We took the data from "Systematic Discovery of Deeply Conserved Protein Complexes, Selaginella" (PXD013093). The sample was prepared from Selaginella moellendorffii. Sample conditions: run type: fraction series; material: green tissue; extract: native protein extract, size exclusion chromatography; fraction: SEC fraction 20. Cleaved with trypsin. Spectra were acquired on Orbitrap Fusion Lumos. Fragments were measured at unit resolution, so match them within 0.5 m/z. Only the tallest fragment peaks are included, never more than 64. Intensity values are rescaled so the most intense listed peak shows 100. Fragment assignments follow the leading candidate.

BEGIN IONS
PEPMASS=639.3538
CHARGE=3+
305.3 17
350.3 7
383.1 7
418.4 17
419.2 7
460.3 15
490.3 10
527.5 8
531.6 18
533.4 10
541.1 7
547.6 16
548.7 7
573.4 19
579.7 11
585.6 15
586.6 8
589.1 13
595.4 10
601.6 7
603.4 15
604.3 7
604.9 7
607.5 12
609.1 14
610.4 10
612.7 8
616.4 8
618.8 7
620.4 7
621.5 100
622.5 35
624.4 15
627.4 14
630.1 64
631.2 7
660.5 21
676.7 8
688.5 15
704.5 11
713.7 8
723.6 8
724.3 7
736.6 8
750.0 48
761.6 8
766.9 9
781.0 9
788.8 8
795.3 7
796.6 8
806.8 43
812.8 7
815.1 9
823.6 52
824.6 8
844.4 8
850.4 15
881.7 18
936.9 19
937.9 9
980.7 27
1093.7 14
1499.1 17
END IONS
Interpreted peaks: 305.3 [y3 +SAK], 418.4 [y4 +I], 531.6 [y5 +I], 660.5 [y6 +E], 823.6 [y7 +Y], 936.9 [y8 +L], 713.7 [y13(2+)], 795.3 [y14(2+) +Y], 881.7 [b8], 980.7 [b9 +V], 1093.7 [b10 +L], 547.6 [b10(2+)], 1499.1 [b13 +YEI], 750.0 [b13(2+)], 806.8 [b14(2+) +I], 850.4 [b15(2+) +S], 824.6 [y7 13C], 937.9 [y8 13C]
Peptide: IDVYSFGVVLYEIISAK, probability 99%
Modified residues: none
Molecular formula: C92H142N18O26
Precursor mass error: +2.8 ppm
Matched intensity: 38%
Bonds covered: 10 of 16
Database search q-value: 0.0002
Stretches of unproven order: I1-V3, S5-V8, A16-K17